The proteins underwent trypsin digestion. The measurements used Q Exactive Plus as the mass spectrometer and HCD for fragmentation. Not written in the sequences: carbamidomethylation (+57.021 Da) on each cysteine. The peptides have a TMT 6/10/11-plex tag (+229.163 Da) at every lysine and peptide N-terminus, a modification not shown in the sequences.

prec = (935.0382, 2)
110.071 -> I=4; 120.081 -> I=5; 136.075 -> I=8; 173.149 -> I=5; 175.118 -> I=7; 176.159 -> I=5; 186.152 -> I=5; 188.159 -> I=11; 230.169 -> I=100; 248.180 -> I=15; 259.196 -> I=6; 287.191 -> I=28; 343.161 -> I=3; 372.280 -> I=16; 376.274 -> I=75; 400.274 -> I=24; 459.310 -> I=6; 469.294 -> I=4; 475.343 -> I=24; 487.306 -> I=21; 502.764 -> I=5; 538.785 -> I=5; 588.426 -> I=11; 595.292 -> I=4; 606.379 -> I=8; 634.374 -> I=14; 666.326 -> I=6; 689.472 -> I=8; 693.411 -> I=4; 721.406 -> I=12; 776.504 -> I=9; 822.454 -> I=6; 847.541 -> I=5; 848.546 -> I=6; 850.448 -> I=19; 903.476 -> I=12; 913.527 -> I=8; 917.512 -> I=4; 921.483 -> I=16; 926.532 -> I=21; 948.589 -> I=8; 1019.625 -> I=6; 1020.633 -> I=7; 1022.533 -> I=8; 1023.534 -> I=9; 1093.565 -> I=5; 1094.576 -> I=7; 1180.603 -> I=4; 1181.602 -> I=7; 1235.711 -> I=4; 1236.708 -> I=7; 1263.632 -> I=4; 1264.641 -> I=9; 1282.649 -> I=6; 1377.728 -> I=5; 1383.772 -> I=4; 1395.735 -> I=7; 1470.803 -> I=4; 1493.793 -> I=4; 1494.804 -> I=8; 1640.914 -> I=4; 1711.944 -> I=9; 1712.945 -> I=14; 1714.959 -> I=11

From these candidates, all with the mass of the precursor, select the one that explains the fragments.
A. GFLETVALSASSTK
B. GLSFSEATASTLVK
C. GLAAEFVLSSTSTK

Option B. The matched b and y ions number 3 for A, 20 for B and 5 for C.

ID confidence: 99%
Peak assignments: 230.169 is whole tag | 376.274 is y1 | 287.191 is b1 | 475.343 is y2 | 400.274 is b2 | 926.532 is prec-NH3++ | 487.306 is b3 | 850.448 is b6 | 372.280 is a2 | 921.483 is b7 | 634.374 is b4 | 903.476 is b7-H2O | 721.406 is b5 | 588.426 is y3 | 776.504 is y5 | 1023.534 is b8 iso1 | 689.472 is y4 | 948.589 is y7 | 606.379 is a4 | 1022.533 is b8 | 1020.633 is y8 iso1 | 1094.576 is b9 iso1 | 822.454 is a6 | 459.310 is a3 | 1019.625 is y8 | 259.196 is a1 | 848.546 is y6 iso1 | 847.541 is y6 | 1093.565 is b9 | 120.081 is imm(F) | 1235.711 is y10 | 469.294 is b3-H2O | 1180.603 is b10 | 1263.632 is b11-H2O | 1493.793 is b13 | 693.411 is a5